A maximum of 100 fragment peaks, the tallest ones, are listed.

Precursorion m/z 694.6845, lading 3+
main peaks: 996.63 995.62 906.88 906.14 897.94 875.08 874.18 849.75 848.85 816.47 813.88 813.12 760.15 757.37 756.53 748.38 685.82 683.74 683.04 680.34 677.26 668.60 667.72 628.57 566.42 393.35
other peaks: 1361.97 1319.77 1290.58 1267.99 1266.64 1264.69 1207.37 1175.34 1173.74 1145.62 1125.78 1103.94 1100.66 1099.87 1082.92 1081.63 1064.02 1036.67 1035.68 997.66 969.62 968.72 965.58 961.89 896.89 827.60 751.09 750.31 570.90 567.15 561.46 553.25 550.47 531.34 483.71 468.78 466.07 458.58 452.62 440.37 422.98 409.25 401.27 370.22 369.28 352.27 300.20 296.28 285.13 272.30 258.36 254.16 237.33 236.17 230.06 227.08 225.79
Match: (+42.01)-TQDALQQRPSVLHNTGM(+15.99)K
Estimated confidence: favoured
Observed mass: 2081.032 Da
Assigned peaks: 254.16 -> b2-H2O, 272.30 -> b2, 352.27 -> y6 2+, 369.28 -> b3-H2O, 370.22 -> b3-H2O isotope, 550.47 -> y10 2+, 553.25 -> b5-H2O, 566.42 -> y5, 628.57 -> y11 2+, 756.53 -> y13 2+, 813.12 -> y14 2+, 816.47 -> y7, 827.60 -> b7, 848.85 -> y15 2+, 906.14 -> y16 2+, 965.58 -> b8-H2O, 968.72 -> b17 2+, 1081.63 -> y10-H2O, 1266.64 -> b11

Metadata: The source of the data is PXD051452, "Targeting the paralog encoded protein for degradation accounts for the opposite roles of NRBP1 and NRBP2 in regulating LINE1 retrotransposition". The sample material stems from Homo sapiens. Conditions of this sample: strain: MCF-7; material: cells; extract: immunoprecipitate, in-gel trypsin digest. Cleaved with trypsin. Fragment tolerance: 0.5 m/z.